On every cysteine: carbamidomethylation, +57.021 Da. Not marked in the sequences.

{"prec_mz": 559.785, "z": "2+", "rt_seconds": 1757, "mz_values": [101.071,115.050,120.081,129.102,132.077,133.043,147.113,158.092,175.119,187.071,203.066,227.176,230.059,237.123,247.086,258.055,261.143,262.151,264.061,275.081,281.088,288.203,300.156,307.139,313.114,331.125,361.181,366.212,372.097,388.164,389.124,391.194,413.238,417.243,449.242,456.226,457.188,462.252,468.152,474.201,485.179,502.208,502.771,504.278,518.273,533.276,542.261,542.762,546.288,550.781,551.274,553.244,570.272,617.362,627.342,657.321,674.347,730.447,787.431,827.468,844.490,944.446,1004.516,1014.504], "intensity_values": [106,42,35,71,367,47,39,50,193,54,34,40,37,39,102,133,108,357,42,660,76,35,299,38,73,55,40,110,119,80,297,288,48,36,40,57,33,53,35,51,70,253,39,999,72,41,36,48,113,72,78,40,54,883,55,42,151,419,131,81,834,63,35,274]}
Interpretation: NCNLILESR (99%)
Modified residues: only the fixed ones
Molecular formula: C45H79N15O16S
Calculated monoisotopic mass: 1117.5550 Da
Bonds covered: 8 of 8
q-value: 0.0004
Neutral mass: 1117.555 Da
Order not shown by the fragments: none
Fragment matches: 504.278 -> y4 | 617.362 -> y5 | 844.490 -> y7 | 275.081 -> b2 | 730.447 -> y6 | 262.151 -> y2 | 389.124 -> b3 | 391.194 -> y3 | 502.208 -> b4 | 175.119 -> y1 | 258.055 -> b2-NH3 | 372.097 -> b3-NH3 | 247.086 -> a2 | 827.468 -> y7-NH3 | 388.164 -> internal CNL | 551.274 -> prec-NH3++ | 550.781 -> prec-H2O++ | 485.179 -> b4-NH3 | 944.446 -> b8 | 158.092 -> y1-NH3 | 133.043 -> immonium C(cam) | 227.176 -> internal LI | 1004.516 -> y8

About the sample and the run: Experimental condition: run type: standard; material: synthetic tryptic peptide pool. Fragment spectra were generated by HCD and measured on Orbitrap Fusion ETD. Material: synthetic peptides.